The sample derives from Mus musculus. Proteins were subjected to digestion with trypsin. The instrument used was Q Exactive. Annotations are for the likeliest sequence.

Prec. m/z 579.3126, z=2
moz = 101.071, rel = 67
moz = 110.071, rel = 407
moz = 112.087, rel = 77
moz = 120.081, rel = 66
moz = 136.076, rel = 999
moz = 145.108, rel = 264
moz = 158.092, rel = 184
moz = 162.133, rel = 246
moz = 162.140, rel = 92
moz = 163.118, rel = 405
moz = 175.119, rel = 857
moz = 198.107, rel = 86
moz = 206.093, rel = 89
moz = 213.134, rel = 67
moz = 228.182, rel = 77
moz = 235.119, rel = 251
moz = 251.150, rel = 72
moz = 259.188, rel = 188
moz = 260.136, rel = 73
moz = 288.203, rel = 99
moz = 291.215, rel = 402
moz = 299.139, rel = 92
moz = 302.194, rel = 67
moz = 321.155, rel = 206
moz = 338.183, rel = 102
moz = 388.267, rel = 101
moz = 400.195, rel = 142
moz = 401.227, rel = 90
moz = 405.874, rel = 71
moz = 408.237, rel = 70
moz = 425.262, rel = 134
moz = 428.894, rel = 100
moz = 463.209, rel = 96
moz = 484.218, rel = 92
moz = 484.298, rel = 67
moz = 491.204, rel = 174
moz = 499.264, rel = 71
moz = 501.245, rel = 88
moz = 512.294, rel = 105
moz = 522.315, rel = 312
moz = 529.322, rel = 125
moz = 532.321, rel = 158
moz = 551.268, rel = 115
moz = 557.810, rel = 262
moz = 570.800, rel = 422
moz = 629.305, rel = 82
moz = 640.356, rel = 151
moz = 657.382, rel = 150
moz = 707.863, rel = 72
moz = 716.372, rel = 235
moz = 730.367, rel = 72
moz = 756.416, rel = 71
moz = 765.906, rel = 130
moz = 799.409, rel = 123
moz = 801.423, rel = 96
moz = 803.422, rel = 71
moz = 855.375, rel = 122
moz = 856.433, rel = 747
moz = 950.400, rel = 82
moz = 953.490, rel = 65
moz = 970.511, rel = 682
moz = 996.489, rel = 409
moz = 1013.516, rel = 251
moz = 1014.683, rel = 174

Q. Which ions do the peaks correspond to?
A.
m/z 175.119: y(1) +R
m/z 338.183: y(2) +Y
m/z 501.245: y(3) +Y
m/z 629.305: y(4) +Q
m/z 799.409: y(6) +GL
m/z 856.433: y(7) +G
m/z 302.194: b(1) +(itraq4)-R(cit)
m/z 529.322: b(4) +GGL
m/z 657.382: b(5) +Q
m/z 158.092: y(1)-NH3
m/z 321.155: y(2)-NH3
m/z 484.218: y(3)-NH3
m/z 512.294: b(4)-NH3
m/z 640.356: b(5)-NH3
m/z 803.422: b(6)-NH3
m/z 570.800: precursor-NH3++
m/z 101.071: imm. Q
m/z 112.087: imm. R-NH3
m/z 136.076: imm. Y
m/z 145.108: cleaved tag

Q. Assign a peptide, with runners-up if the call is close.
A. (itraq4)-R(cit)GGLQYYR (probable)

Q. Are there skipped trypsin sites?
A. The peptide contains none.

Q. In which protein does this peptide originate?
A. Prostaglandin E synthase (Ptges, Q9JM51), residues 54 to 61.

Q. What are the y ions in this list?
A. y1, y2, y3, y4, y6 and y7.

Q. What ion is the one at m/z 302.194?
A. m/z 302.194 is labelled b(1), which refers to the first residue (R), charge 1+.